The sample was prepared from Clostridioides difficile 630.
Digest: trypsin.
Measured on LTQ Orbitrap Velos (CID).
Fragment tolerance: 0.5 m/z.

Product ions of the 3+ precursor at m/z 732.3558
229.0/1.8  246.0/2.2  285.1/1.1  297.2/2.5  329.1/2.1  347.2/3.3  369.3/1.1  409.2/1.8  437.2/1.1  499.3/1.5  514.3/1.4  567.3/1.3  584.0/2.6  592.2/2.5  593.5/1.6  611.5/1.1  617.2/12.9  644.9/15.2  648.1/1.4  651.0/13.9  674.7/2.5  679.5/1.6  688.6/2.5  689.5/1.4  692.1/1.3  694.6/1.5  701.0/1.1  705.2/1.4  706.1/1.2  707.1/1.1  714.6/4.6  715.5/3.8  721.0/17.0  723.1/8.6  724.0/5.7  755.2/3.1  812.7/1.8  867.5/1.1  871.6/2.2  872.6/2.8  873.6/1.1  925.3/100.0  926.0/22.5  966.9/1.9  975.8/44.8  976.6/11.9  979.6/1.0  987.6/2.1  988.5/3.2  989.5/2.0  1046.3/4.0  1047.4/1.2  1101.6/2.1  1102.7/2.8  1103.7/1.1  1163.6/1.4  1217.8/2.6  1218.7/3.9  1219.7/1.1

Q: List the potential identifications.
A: NMTPQDTLQRPNTMYGVTK
Conf.: 99%
Lower-ranked matches: none close

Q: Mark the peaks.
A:
584.0 → y10++
755.2 → y13++
617.2 → y16+++
975.8 → y17++
651.0 → y17+++
246.0 → b2
644.9 → y17-H2O+++
925.3 → y16++ or b16++

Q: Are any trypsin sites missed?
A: No site was missed.

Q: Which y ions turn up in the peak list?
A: y10, y13, y16 and y17.

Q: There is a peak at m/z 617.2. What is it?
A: Assignment for m/z 617.2: y16+++, i.e. the last 16 residues (PQDTLQRPNTMYGVTK), charge 3+.